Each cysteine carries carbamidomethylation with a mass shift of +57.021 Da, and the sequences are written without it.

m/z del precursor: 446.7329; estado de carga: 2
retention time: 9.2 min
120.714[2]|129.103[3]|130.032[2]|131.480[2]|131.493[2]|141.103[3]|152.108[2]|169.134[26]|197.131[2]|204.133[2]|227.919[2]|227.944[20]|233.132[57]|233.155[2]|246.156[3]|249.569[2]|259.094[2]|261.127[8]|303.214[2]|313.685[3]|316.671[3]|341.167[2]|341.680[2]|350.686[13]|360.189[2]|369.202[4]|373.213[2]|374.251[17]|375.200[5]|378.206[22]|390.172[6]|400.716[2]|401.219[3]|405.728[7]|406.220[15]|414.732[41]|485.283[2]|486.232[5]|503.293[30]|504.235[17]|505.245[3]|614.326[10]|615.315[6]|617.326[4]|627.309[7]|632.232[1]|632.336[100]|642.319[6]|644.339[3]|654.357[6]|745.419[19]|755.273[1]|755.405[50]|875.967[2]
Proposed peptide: M[+15.9949]IEEARK
P(correct): 0.99
Alternatives: -
Mods: oxidation on M1 | Organism: Heterocephalus glaber | Residues whose order the peaks leave open: R6-K7
Fragment ions:
303.214 → y2
374.251 → y3
503.293 → y4
632.336 → y5
316.671 → y5(2+)
745.419 → y6
373.213 → y6(2+)
261.127 → b2
390.172 → b3
129.103 → y1-H2O
485.283 → y4-H2O
614.326 → y5-H2O
615.315 → y5-NH3
197.131 → b2-CH4SO
233.132 → a2
414.732 → prec-CH4SO(2+)
259.094 → internal-EE
486.232 → internal-EEAR

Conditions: Species listed for the study: Mus musculus and Heterocephalus glaber. Experimental condition: extract: in-gel tryptic digest. The digest was prepared with trypsin. Instrument: Orbitrap Exploris 480; fragmentation: HCD.